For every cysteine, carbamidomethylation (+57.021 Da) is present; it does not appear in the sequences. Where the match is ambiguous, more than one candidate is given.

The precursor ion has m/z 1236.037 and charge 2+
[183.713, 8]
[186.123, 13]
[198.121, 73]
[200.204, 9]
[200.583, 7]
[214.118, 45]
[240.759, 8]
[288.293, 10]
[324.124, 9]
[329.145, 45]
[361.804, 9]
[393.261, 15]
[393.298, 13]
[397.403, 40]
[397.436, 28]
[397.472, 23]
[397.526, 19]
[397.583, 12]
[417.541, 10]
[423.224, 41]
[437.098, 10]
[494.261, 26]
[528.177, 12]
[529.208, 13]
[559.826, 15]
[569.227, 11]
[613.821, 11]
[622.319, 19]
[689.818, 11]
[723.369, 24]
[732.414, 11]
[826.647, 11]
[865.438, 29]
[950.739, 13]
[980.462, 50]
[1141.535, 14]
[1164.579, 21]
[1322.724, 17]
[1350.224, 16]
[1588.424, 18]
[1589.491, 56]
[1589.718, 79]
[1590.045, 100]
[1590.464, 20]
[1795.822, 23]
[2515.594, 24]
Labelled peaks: 186.123 -> a2, 214.118 -> b2, 329.145 -> b3, 423.224 -> y3, 494.261 -> y4, 529.208 -> b5-18, 622.319 -> y5, 723.369 -> y6, 865.438 -> y8, 980.462 -> y9, 1164.579 -> y11, 1795.822 -> y16
Peptide: NVDMSEEMQQDAIDAATQAFEK
Match probability: 0.90
Modified residues: none
Formula: C101H159N27O41S2
Monoisotopic mass: 2470.0628 Da
Bond coverage: 10 of 21
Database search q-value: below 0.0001
Taxon: Schistosoma mansoni
Observed mass: 2470.059 Da
Stretches of unproven order: N1-V2, M4-E6, E7-D11, A12-I13, F20-K22

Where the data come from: Taxon: Schistosoma mansoni. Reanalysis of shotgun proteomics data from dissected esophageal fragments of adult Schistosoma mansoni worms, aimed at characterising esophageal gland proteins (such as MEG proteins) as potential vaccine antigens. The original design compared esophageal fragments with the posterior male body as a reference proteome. Enzyme: trypsin. MS/MS acquired on Q Exactive HF.